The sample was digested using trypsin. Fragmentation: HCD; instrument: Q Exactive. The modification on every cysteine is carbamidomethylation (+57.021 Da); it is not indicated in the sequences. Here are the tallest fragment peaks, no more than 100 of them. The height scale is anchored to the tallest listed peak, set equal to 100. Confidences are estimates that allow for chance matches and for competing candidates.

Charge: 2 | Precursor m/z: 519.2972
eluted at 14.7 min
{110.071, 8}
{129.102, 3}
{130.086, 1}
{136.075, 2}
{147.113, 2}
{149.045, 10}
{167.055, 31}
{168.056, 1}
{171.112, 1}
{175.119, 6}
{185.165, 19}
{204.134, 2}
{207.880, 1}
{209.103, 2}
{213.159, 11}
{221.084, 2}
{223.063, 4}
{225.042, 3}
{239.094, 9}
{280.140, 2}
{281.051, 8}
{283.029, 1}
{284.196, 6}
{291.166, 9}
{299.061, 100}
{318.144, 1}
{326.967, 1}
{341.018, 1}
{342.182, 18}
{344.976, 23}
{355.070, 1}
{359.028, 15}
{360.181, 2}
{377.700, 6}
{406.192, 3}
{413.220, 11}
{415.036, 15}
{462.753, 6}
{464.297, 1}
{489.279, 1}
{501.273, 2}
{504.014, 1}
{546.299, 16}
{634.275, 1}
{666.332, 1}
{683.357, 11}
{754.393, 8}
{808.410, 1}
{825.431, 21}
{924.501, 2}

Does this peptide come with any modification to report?
Nope.

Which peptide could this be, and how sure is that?
IVAAHGNSLR
ID confidence: 99%

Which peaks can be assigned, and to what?
175.12	y1
489.28	y4
546.30	y5
683.36	y6
342.18	y6 2+
754.39	y7
377.70	y7 2+
825.43	y8
413.22	y8 2+
924.50	y9
462.75	y9 2+
213.16	b2
284.20	b3
666.33	y6-NH3
808.41	y8-NH3
185.17	a2
280.14	int AAH
110.07	imm. H

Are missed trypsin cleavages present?
There are none.

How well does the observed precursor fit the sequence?
+2.0 ppm, based on a calculated m/z of 519.2962.

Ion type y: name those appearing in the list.
y1, y4, y5, y6, y7, y8 and y9.